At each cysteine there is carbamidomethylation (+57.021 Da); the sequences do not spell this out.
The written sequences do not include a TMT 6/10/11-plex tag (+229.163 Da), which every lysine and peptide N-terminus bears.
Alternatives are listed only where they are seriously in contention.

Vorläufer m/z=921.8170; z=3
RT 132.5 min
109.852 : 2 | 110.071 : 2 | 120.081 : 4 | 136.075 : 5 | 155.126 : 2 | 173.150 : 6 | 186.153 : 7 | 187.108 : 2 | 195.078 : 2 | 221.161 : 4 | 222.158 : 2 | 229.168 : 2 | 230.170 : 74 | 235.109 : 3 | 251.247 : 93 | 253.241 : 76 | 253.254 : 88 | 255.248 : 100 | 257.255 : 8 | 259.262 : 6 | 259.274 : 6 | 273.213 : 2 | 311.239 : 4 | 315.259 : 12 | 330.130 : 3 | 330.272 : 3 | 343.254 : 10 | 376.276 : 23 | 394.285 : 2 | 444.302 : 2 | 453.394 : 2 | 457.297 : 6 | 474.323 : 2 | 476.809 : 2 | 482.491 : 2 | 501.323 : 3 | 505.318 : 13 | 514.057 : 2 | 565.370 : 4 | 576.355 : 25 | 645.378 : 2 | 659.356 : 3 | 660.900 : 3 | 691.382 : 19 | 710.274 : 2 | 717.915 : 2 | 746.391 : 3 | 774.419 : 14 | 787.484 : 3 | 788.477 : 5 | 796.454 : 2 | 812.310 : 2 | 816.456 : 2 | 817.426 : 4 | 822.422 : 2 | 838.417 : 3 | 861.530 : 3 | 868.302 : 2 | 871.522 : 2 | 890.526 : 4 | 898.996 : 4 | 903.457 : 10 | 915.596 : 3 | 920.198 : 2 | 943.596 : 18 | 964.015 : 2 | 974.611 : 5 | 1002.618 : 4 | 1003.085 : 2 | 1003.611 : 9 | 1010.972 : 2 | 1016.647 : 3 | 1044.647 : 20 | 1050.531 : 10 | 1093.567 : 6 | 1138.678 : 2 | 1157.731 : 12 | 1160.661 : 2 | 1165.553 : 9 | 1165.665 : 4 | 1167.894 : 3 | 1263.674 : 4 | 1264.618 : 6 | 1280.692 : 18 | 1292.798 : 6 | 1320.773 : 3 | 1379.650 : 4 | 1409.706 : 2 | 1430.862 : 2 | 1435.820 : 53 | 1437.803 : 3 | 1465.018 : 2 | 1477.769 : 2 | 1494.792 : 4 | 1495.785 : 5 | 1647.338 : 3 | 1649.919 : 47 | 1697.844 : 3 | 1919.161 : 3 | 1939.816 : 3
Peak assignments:
m/z 120.081: imm(F)
m/z 136.075: imm(Y)
m/z 230.170: intact tag
m/z 315.259: a1
m/z 330.130: int DVD
m/z 343.254: b1
m/z 376.276: y1
m/z 457.297: b2
m/z 505.318: y2
m/z 576.355: y3
m/z 660.900: b7++
m/z 691.382: y4
m/z 774.419: y5-CH4SO
m/z 816.456: b10-H2O++
m/z 838.417: y5
m/z 898.996: b11++
m/z 903.457: y6-CH4SO
m/z 915.596: a4
m/z 943.596: b4
m/z 1016.647: a5
m/z 1044.647: b5
m/z 1050.531: y7-CH4SO
m/z 1157.731: b6
m/z 1165.553: y8-CH4SO
m/z 1264.618: y9-CH4SO
m/z 1379.650: y10-CH4SO
m/z 1435.820: b8
m/z 1649.919: b10
Call: INKETLYDVDFEM[+15.9949]DAEK
Certainty: near certain
Mods: oxidation on M13 | Intensity explained: 41% | Backbone bonds with an ion: 14 of 16 | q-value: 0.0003 | Protein match: VWFD domain-containing protein (MGAL_10B086551, A0A8B6HLW0) | Position in protein: 152-168

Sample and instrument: The sample is from Mytilus galloprovincialis. Recorded for this sample: material: oocytes; multiplexed conditions: seawater control, DMSO 1.5 M, ethylene glycol 1.5 M, each cryoprotectant with flash freezing or monitored slow freezing; fraction: 4. Digestion was done with trypsin. Measurements were performed with LTQ Orbitrap Elite as the instrument.